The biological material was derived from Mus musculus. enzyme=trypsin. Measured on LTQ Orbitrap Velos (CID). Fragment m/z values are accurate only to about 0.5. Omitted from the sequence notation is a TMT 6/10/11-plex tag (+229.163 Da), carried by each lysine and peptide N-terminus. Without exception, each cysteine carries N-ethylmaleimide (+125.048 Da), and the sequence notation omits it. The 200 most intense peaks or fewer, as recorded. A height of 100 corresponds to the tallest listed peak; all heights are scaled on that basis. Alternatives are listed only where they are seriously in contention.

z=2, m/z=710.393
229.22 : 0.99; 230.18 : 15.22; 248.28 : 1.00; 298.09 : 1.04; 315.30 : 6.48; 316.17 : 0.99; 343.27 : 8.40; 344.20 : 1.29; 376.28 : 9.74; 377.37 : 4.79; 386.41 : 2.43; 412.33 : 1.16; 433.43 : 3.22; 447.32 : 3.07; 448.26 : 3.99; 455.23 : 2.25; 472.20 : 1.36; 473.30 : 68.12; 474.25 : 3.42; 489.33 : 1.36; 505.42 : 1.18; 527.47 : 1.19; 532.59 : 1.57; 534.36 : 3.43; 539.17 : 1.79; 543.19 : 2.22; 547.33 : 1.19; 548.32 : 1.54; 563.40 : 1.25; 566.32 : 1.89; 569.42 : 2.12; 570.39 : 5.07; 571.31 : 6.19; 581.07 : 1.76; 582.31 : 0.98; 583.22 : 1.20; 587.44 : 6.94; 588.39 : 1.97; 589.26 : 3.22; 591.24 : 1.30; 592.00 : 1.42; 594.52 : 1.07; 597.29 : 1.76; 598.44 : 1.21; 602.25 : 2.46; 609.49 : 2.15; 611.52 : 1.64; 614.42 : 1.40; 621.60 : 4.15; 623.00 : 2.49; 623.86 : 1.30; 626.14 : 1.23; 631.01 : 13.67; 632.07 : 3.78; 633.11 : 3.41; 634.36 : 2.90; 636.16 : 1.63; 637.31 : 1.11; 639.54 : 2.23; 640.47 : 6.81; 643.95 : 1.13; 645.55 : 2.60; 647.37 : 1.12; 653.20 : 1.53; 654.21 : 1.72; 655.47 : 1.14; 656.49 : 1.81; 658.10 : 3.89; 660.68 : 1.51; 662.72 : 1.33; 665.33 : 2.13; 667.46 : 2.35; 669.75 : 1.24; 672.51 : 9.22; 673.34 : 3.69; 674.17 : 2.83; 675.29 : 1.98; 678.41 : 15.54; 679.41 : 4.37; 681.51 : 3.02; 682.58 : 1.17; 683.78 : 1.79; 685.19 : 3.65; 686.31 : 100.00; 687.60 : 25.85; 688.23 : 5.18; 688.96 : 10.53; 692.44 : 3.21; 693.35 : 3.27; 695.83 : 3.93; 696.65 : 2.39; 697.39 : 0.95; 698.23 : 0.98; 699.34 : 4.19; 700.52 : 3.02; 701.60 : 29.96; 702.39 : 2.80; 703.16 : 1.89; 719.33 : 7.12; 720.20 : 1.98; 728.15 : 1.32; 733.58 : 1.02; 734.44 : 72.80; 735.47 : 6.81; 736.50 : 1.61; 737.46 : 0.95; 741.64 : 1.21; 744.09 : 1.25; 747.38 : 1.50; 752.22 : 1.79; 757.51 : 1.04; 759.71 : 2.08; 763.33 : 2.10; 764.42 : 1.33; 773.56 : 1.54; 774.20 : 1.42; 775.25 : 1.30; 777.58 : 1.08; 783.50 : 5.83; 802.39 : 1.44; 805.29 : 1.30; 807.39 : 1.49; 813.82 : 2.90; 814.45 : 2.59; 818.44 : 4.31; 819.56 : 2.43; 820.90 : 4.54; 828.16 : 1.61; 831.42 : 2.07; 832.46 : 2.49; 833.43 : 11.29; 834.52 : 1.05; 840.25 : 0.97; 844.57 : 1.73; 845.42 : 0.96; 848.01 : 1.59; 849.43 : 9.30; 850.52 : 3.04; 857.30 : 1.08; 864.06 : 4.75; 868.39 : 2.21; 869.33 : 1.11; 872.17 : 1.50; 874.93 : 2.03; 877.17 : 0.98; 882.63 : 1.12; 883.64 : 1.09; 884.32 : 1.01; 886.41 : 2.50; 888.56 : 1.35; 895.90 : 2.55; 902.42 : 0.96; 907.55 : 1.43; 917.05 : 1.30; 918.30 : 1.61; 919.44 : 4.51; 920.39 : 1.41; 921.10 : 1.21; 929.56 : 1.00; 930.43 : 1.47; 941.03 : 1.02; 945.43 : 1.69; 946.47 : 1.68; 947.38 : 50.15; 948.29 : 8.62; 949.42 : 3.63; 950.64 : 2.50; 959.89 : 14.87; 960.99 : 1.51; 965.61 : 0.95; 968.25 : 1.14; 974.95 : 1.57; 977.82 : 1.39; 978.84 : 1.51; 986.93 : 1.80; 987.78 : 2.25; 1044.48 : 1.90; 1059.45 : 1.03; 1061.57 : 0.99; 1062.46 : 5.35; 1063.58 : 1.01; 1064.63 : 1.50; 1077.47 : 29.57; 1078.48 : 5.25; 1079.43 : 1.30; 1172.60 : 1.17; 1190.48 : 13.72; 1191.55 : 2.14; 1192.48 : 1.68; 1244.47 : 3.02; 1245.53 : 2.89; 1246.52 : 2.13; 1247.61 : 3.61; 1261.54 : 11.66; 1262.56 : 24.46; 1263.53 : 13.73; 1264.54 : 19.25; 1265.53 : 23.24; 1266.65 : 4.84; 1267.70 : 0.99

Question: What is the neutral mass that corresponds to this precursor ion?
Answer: It is 1418.771 Da, since (m/z − 1.00728) × 2 gives that value.

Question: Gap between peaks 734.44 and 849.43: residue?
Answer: Observed difference: 114.99. Matching residue: aspartate (D). Residue mass: 115.03.

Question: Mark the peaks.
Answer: y1+ at 376.28, y2+ at 473.30, y3+ at 587.44, y4+ at 734.44, y5+ at 849.43, y6+ at 1077.47, b1+ at 343.27, b2+ at 571.31, b3+ at 686.31, b4+ at 833.43, b5+ at 947.38, y3-H2O+ at 569.42, y3-NH3+ at 570.39, y5-H2O+ at 831.42, y5-NH3+ at 832.46, a1+ at 315.30, a5+ at 919.44, p-H2O++ at 701.60, y2+ 13C at 474.25, y3+ 13C at 588.39, y4+ 13C at 735.47, b4+ 13C at 834.52, y5+ 13C at 850.52, b5+ 13C at 948.29, y6+ 13C at 1078.48

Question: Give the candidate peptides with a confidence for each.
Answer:
1. LCDFNPK: 0.99

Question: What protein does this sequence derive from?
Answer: Clathrin light chain A (Clta, O08585), residues 204 to 210; the same sequence is also encoded elsewhere (other genes: 1).